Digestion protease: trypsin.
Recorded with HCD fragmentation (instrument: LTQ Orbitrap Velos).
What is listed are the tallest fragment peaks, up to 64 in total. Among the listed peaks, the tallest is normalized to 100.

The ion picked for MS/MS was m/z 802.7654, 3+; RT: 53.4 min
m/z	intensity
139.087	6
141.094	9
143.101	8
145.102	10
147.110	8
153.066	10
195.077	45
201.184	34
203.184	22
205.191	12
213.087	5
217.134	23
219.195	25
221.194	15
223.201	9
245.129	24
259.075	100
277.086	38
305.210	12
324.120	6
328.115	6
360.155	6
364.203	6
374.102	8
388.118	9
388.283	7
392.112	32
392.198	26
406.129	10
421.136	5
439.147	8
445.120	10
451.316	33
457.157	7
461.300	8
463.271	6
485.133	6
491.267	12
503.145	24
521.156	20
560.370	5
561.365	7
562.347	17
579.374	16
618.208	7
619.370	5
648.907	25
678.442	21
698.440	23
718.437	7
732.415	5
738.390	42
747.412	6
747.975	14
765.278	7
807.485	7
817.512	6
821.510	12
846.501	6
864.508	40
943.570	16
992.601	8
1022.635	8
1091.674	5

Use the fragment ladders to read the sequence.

The neutral mass calculated from the precursor m/z 802.7654 and charge 3+ is 2405.274 Da.

Reading the y ions from the C-terminus, with water plus a proton (19.018) as the start:
y1 451.316: +432.298 = K(+304.21)
y2 579.374: +128.058 = Q
y3 678.442: +99.068 = V
y4 807.485: +129.043 = E
y5 864.508: +57.023 = G
MH+ minus the last y ion: 1541.77 = an unassigned stretch

Stepping through the b ions from the N-terminus, beginning from a proton (1.007):
b2 277.086: +276.079 = perhaps E + M(+15.99) (order unknown)
b3 406.129: +129.043 = E
b4 521.156: +115.027 = D
b5 618.208: +97.052 = P
b6 765.278: +147.070 = F

Between the cleavages of b 765.278 and y 864.508, by the precursor mass: 777.50 = an unassigned stretch

Result: [gap 276.079]EDPF[gap 777.50]GEVQK(+304.21), incomplete where a mass is shown.

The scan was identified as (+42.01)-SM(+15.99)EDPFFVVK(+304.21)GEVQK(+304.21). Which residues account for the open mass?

(+42.01)-SM(+15.99) weighs 276.078, for the gap of 276.079.
FVVK(+304.21) weighs 777.506, for the gap of 777.50.
Peptide mass: 2405.276 Da (calculated).

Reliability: secure, 99%
Ions assigned: y1 at 451.316 | y2 at 579.374 | y3 at 678.442 | y4 at 807.485 | y5 at 864.508 | y6 2+ at 648.907 | y7 2+ at 698.440 | y8 2+ at 747.975 | y9 2+ at 821.510 | y11 2+ at 943.570 | b2 at 277.086 | b3 at 406.129 | b4 at 521.156 | b5 at 618.208 | b6 at 765.278 | y2-H2O at 561.365 | y2-NH3 at 562.347 | y5-H2O at 846.501 | b2-CH4SO at 213.087 | b2-H2O at 259.075 | b3-H2O at 388.118 | b4-CH4SO at 457.157 | b4-H2O at 503.145 | internal-PF-CO at 217.134 | internal-PF at 245.129 | internal-DPF at 360.155 | internal-M(+15.99)ED-H2O at 374.102 | internal-M(+15.99)ED at 392.112 | internal-PFF at 392.198 | internal-PFFV at 491.267 | internal-K(+304.21)GE at 619.370 | internal-VK(+304.21)GE at 718.437 | internal-PFFVVK(+304.21) at 1022.635 | intact tag at 305.210